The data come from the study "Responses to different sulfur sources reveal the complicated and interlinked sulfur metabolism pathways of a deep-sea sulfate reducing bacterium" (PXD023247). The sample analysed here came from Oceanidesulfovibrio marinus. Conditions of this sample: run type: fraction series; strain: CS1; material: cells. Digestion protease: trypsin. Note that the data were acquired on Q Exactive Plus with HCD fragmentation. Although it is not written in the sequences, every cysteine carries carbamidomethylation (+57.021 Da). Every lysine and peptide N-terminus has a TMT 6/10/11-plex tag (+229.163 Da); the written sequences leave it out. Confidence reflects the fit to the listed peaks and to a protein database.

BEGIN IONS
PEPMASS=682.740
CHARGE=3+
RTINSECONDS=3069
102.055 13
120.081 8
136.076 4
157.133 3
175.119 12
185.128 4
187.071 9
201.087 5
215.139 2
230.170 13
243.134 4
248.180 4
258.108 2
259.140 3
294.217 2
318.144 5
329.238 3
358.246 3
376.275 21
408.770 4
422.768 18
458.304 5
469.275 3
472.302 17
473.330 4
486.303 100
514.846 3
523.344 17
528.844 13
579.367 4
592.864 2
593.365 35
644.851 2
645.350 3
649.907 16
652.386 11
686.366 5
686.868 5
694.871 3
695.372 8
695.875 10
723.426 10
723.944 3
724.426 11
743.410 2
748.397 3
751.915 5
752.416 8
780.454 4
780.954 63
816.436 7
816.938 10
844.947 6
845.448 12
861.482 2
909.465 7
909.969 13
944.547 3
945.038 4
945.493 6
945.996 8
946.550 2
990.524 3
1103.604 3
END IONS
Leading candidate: KQEVLEIFDPLTR (confidence 99%)
Matched intensity: 56%; Organism: Oceanidesulfovibrio marinus; Order taken from the database: F8-D9, P10-T12
Fragment assignments:
* 102.055 = imm(E)
* 120.081 = imm(F)
* 175.119 = y1
* 215.139 = int LT
* 230.170 = intact tag
* 243.134 = int LE
* 258.108 = int QE
* 259.140 = y2-17
* 294.217 = b1^2+
* 358.246 = b2^2+
* 422.768 = b3^2+
* 469.275 = y4-17
* 472.302 = b4^2+
* 486.303 = y4
* 528.844 = b5^2+
* 593.365 = b6^2+
* 649.907 = b7^2+
* 748.397 = y6
* 780.954 = b9^2+
* 861.482 = y7
* 990.524 = y8
* 1103.604 = y9